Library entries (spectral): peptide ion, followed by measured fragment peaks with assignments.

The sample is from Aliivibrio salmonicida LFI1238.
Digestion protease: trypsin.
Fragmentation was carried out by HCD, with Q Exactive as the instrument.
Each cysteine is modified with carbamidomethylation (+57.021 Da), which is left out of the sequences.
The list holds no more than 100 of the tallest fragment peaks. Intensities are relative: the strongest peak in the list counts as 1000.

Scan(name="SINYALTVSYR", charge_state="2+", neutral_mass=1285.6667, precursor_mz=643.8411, peaks={173.128: (1000, "a2"), 201.123: (306, "b2"), 809.450: (295, "y7"), 738.414: (258, "y6"), 250.118: (239, "NY-CO internal"), 625.330: (234, "y5"), 315.166: (215, "b3"), 278.113: (151, "NY internal"), 175.119: (122, "y1"), 136.076: (122, "immonium Y"), 349.150: (119, "NYA internal"), 1086.558: (117, "y9"), 143.118: 106, 972.514: (104, "y8"), 425.214: (96, "y3"), 524.282: (84, "y4"), 129.102: 80, 110.072: 56, 147.113: 51, 233.092: (50, "SY-H2O internal"), 260.196: 43, 128.107: 40, 338.182: (38, "y2"), 408.187: (38, "y3-NH3"), 228.134: (34, "IN internal"), 130.086: 34, 223.107: (32, "SY-CO internal"), 478.230: (29, "b4"), 297.155: (28, "b3-H2O"), 199.144: 27, 158.092: (27, "y1-NH3"), 418.171: 25, 321.155: (24, "y2-NH3"), 261.087: 24, 332.124: 24, 235.107: (23, "YA internal"), 251.103: (23, "SY internal"), 120.081: 21, 185.165: 20, 256.129: 20, 533.311: 20, 244.093: 20, 450.234: (19, "a4"), 531.257: (19, "b5-H2O"), 417.212: 19, 242.150: 18, 1069.530: (18, "y9-NH3"), 270.144: 17, 101.071: 17, 504.244: 17, 171.113: 16, 184.071: 16, 102.055: 16, 401.145: 16, 146.060: 15, 207.113: (15, "YA-CO internal"), 185.128: (15, "AL internal"), 791.440: (15, "y7-H2O"), 268.165: (14, "ALT-H2O internal"), 341.181: 14, 245.077: 14, 105.066: 14, 286.176: (14, "ALT internal"), 433.208: 14, 89.939: 13, 445.207: 13, 112.087: (13, "immonium R-NH3"), 227.139: 13, 183.113: (13, "b2-H2O"), 157.133: (12, "AL-CO internal"), 760.396: 12, 304.129: 12, 514.230: 12, 720.405: (12, "y6-H2O"), 215.139: (12, "LT internal"), 367.234: 11, 155.118: 11, 331.140: 11, 226.082: 11, 346.176: 11, 197.128: (11, "LT-H2O internal"), 286.139: 11, 549.267: (11, "b5"), 462.233: (10, "INYA internal"), 191.082: 10})
Probability: 0.99